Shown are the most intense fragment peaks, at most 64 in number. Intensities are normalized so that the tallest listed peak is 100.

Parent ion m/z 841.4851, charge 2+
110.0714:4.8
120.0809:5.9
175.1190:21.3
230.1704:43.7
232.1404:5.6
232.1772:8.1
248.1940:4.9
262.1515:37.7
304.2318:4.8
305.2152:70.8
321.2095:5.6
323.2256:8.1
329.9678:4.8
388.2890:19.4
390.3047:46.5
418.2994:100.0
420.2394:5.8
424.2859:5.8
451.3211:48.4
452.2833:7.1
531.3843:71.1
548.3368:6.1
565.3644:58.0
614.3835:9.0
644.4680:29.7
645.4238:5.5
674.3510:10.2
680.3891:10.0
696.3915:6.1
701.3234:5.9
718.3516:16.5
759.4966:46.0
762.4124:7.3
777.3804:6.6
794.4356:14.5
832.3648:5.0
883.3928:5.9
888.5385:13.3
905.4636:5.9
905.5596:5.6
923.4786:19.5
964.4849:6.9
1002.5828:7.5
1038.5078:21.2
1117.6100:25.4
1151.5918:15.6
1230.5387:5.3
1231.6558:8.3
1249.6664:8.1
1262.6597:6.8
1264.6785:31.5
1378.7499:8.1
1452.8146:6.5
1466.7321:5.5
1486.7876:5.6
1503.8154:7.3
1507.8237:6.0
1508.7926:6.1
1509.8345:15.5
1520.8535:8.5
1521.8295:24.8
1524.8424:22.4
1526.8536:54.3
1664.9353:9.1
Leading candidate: (+304.21)-ILIDENDNK(+304.21)
Chance of being right: 99%
Competing matches: none in contention
Modifications: a TMTpro tag on the N-terminus and a TMTpro tag on K9 | Chemical formula: C61[13C]14H126N14[15N]4O24 | Calculated monoisotopic mass: 1680.9543 Da | Error: +0.8 ppm | Intensity explained: 57% | Bond coverage: 8 of 8 | Organism: Mus musculus | Neutral mass: 1680.956 Da
Peak identities:
110.0714:4.8 "?"
120.0809:5.9 "?"
175.1190:21.3 "?"
230.1704:43.7 "?"
232.1404:5.6 "?"
232.1772:8.1 "?"
248.1940:4.9 "?"
262.1515:37.7 "?"
304.2318:4.8 "?"
305.2152:70.8 "intact tag"
321.2095:5.6 "?"
323.2256:8.1 "?"
329.9678:4.8 "?"
388.2890:19.4 "?"
390.3047:46.5 "a1"
418.2994:100.0 "b1"
420.2394:5.8 "?"
424.2859:5.8 "?"
451.3211:48.4 "y1"
452.2833:7.1 "?"
531.3843:71.1 "b2"
548.3368:6.1 "y2-NH3"
565.3644:58.0 "y2"
614.3835:9.0 "?"
644.4680:29.7 "b3"
645.4238:5.5 "?"
674.3510:10.2 "?"
680.3891:10.0 "y3"
696.3915:6.1 "?"
701.3234:5.9 "?"
718.3516:16.5 "?"
759.4966:46.0 "b4"
762.4124:7.3 "?"
777.3804:6.6 "?"
794.4356:14.5 "y4"
832.3648:5.0 "?"
883.3928:5.9 "?"
888.5385:13.3 "b5"
905.4636:5.9 "y5-H2O"
905.5596:5.6 "?"
923.4786:19.5 "y5"
964.4849:6.9 "?"
1002.5828:7.5 "b6"
1038.5078:21.2 "y6"
1117.6100:25.4 "b7"
1151.5918:15.6 "y7"
1230.5387:5.3 "?"
1231.6558:8.3 "b8"
1249.6664:8.1 "?"
1262.6597:6.8 "?"
1264.6785:31.5 "y8"
1378.7499:8.1 "?"
1452.8146:6.5 "?"
1466.7321:5.5 "?"
1486.7876:5.6 "?"
1503.8154:7.3 "?"
1507.8237:6.0 "?"
1508.7926:6.1 "?"
1509.8345:15.5 "?"
1520.8535:8.5 "?"
1521.8295:24.8 "?"
1524.8424:22.4 "?"
1526.8536:54.3 "?"
1664.9353:9.1 "?"

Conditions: The sample was sourced from Mus musculus. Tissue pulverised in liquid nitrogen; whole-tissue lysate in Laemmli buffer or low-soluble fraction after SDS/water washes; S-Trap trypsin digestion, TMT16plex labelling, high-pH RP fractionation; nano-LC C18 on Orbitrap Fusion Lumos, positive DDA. Sample details: strain: C57BL/6J; genotype: wild type; mixed in run: ages 6, 15, 24 and 30 months. The proteins were cleaved with trypsin. Which instrument? Orbitrap Fusion Lumos.